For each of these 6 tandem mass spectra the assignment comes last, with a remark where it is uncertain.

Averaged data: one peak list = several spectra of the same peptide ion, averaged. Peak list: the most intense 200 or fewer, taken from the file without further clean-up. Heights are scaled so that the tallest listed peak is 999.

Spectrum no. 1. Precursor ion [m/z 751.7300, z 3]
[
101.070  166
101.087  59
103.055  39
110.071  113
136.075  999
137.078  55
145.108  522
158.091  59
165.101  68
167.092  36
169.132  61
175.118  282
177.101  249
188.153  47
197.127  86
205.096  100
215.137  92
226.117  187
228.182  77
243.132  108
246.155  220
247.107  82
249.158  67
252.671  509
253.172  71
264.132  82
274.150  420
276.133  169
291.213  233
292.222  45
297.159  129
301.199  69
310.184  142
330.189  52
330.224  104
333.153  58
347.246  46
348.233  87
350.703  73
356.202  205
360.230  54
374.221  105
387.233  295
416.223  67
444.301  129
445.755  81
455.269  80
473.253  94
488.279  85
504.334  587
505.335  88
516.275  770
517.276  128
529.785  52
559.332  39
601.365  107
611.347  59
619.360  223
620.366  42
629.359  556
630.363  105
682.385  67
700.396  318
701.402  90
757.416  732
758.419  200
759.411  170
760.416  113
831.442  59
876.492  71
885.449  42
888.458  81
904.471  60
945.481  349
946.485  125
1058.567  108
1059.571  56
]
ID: (itraq4)-ELELAGFQYLGGPDDGK(itraq4)R
Posterior probability: 99%
Backbone bonds with an ion: 13 of 17
Residues the ladder does not order: F7-Y9, P13-D14, G16-K17
Fragment ions: 101.070 imm(Q), 136.075 imm(Y), 137.078 imm(Y) isotope, 145.108 tag ion, 158.091 y1-NH3+, 175.118 y1+, 177.101 GF-CO internal, 205.096 GF internal, 215.137 LE-CO internal, 243.132 LE internal, 246.155 a1+, 252.671 y3++, 253.172 y3++ isotope, 274.150 b1+, 276.133 FQ internal, 310.184 y4++, 330.224 GK(itraq4) internal, 333.153 GFQ internal, 387.233 b2+, 416.223 y6++, 488.279 a3+, 504.334 y3+, 505.335 y3+ isotope, 516.275 b3+, 517.276 b3+ isotope, 529.785 y9++, 601.365 a4+, 611.347 b4-H2O+, 619.360 y4+, 620.366 y4+ isotope, 629.359 b4+, 630.363 b4+ isotope, 682.385 b5-H2O+, 700.396 b5+, 701.402 b5+ isotope, 757.416 b6+, 758.419 b6+ isotope, 759.411 b6+ 2nd isotope, 760.416 b6+ 3rd isotope, 831.442 y6+, 888.458 y7+, 945.481 y8+, 946.485 y8+ isotope, 1058.567 y9+, 1059.571 y9+ isotope

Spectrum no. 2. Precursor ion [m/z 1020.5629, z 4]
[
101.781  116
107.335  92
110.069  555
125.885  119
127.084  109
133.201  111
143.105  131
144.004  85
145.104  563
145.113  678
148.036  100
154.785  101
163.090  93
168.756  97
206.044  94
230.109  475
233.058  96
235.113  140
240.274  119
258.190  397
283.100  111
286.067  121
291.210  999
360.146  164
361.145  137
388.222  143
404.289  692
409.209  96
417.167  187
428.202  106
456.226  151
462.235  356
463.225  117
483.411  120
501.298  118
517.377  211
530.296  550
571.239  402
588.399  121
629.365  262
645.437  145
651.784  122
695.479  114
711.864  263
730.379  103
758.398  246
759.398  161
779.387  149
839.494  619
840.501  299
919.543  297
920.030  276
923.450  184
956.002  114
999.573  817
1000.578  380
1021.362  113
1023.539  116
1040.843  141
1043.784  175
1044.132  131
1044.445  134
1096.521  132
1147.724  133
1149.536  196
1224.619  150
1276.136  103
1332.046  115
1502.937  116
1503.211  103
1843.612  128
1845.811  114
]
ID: (itraq4)-ITNGLDFEDK(itraq4)LHPGGPFDPLGLAK(itraq4)DPEQGALLK(itraq4)
Posterior probability: 90%
Backbone bonds with an ion: 11 of 32
Residues the ladder does not order: T2-G4, L5-D6, F7-D9, K10-D18, P19-D25, P26-Q28
Fragment ions: 110.069 imm(H), 145.104 tag ion, 258.190 b1+, 291.210 y1+, 360.146 PFD internal, 404.289 y2+, 417.167 GPFD internal, 517.377 y3+, 530.296 b4+, 571.239 PGGPFD internal, 588.399 y4+, 645.437 y5+, 758.398 b6+, 759.398 b6+ isotope, 919.543 y15++, 920.030 y15++ isotope, 999.573 y8+, 1000.578 y8+ isotope, 1149.536 b9+

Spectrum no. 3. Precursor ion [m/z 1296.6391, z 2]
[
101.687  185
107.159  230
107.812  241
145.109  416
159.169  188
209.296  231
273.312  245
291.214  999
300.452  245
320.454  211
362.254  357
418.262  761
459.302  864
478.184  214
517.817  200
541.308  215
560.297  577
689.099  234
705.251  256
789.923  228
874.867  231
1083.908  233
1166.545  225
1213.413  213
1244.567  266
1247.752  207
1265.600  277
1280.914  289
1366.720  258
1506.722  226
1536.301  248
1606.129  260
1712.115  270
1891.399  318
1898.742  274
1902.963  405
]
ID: (itraq4)-MGINPIMMSAGELESGNAGEPAK(itraq4)
Posterior probability: 60%
Fragment ions: 145.109 tag ion, 291.214 y1+, 362.254 y2+, 418.262 a3+, 459.302 y3+, 560.297 b4+

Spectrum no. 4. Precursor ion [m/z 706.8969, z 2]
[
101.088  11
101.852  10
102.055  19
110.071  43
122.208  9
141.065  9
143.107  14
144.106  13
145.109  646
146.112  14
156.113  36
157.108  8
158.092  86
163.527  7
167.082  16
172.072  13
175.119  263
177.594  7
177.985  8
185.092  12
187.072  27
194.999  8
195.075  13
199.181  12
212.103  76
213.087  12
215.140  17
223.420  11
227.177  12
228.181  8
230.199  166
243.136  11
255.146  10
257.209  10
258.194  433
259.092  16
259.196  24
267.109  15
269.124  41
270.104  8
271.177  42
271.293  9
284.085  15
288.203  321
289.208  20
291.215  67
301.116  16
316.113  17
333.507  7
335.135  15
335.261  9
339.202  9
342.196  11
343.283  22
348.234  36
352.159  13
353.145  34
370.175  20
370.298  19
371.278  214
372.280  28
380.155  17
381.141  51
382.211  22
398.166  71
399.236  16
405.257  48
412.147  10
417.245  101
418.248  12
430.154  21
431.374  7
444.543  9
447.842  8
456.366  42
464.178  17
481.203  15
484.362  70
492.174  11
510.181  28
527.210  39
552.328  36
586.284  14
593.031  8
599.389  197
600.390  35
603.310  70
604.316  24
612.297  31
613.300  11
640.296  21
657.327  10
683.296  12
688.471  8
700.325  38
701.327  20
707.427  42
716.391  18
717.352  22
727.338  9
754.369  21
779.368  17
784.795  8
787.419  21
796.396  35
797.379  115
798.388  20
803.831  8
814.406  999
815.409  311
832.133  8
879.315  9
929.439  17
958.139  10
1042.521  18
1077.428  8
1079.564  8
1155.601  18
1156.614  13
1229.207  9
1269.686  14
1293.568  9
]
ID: (itraq4)-LLLDPNGEELR
Posterior probability: 99%
Backbone bonds with an ion: 9 of 10
Residues the ladder does not order: G7-E8
Fragment ions: 102.055 imm(E), 145.109 tag ion, 146.112 tag ion isotope, 157.108 y1-H2O+, 158.092 y1-NH3+, 172.072 NG internal, 175.119 y1+, 185.092 DP-CO internal, 187.072 GE internal, 199.181 LL-CO internal, 212.103 PN internal, 213.087 DP internal, 215.140 EL-CO internal, 227.177 LL internal, 230.199 a1+, 243.136 EL internal, 258.194 b1+, 259.092 EE internal, 259.196 b1+ isotope, 269.124 PNG internal, 271.177 y2-NH3+, 288.203 y2+, 289.208 y2+ isotope, 301.116 NGE internal, 316.113 GEE internal, 343.283 a2+, 371.278 b2+, 372.280 b2+ isotope, 398.166 PNGE internal, 399.236 y3-H2O+, 417.245 y3+, 418.248 y3+ isotope, 430.154 NGEE internal, 456.366 a3+, 484.362 b3+, 527.210 PNGEE internal, 586.284 y5-NH3+, 599.389 b4+, 600.390 b4+ isotope, 603.310 y5+, 604.316 y5+ isotope, 640.296 PNGEEL internal, 700.325 y6-NH3+, 701.327 y6-NH3+ isotope, 717.352 y6+, 796.396 y7-H2O+, 797.379 y7-NH3+, 798.388 y7-NH3+ isotope, 814.406 y7+, 815.409 y7+ isotope, 929.439 y8+, 1042.521 y9+, 1155.601 y10+, 1156.614 y10+ isotope

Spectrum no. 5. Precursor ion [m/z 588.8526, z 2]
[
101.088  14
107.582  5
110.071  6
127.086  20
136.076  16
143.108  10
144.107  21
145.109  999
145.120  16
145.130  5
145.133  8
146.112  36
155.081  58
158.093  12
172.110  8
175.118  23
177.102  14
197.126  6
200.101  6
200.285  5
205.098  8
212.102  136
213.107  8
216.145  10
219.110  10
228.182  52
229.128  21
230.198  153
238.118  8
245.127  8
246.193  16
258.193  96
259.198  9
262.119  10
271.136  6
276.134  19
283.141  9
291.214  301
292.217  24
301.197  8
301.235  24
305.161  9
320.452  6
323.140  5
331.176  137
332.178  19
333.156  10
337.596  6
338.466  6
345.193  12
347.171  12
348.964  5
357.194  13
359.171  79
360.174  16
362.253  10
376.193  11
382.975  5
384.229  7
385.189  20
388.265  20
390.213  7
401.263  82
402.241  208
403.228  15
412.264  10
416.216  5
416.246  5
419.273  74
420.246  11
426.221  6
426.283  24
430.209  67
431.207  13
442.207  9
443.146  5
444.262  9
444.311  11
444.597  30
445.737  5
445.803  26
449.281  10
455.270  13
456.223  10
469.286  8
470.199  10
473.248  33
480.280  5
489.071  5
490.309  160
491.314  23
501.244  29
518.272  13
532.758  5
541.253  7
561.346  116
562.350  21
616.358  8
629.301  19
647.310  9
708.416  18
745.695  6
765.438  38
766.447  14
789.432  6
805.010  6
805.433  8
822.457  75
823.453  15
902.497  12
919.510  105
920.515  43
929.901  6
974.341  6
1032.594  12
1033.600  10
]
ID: (itraq4)-LPGGFAAQK(itraq4)
Posterior probability: 99%
Backbone bonds with an ion: 8 of 8
Residues the ladder does not order: none
Fragment ions: 145.109 tag ion, 212.102 PGG internal, 213.107 PGG internal isotope, 230.198 a1+, 258.193 b1+, 259.198 b1+ isotope, 262.119 GGF internal, 271.136 AAQ internal, 276.134 GFA internal, 291.214 y1+, 292.217 y1+ isotope, 333.156 GGFA internal, 347.171 GFAA internal, 359.171 PGGF internal, 360.174 PGGF internal isotope, 401.263 y2-H2O+, 412.264 b3+, 419.273 y2+, 430.209 PGGFA internal, 431.207 PGGFA internal isotope, 469.286 b4+, 490.309 y3+, 491.314 y3+ isotope, 501.244 PGGFAA internal, 561.346 y4+, 562.350 y4+ isotope, 616.358 b5+, 708.416 y5+, 765.438 y6+, 766.447 y6+ isotope, 805.433 y7-NH3+, 822.457 y7+, 823.453 y7+ isotope, 919.510 y8+, 920.515 y8+ isotope

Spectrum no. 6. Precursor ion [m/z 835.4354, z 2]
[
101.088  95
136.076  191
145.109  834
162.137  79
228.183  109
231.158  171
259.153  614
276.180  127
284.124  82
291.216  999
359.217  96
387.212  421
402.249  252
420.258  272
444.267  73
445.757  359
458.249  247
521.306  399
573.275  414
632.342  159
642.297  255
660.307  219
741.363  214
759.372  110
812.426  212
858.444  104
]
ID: (itraq4)-NQADSVVYQTEK(itraq4)
Posterior probability: 99%
Backbone bonds with an ion: 10 of 11
Residues the ladder does not order: Y8-Q9
Fragment ions: 136.076 imm(Y), 145.109 tag ion, 231.158 a1+, 259.153 b1+, 291.216 y1+, 359.217 a2+, 387.212 b2+, 402.249 y2-H2O+, 420.258 y2+, 458.249 b3+, 521.306 y3+, 573.275 b4+, 632.342 y4-NH3+, 642.297 b5-H2O+, 660.307 b5+, 741.363 b6-H2O+, 759.372 b6+, 812.426 y5+, 858.444 b7+

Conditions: The sample is from Arabidopsis thaliana. The method of fragmentation was HCD.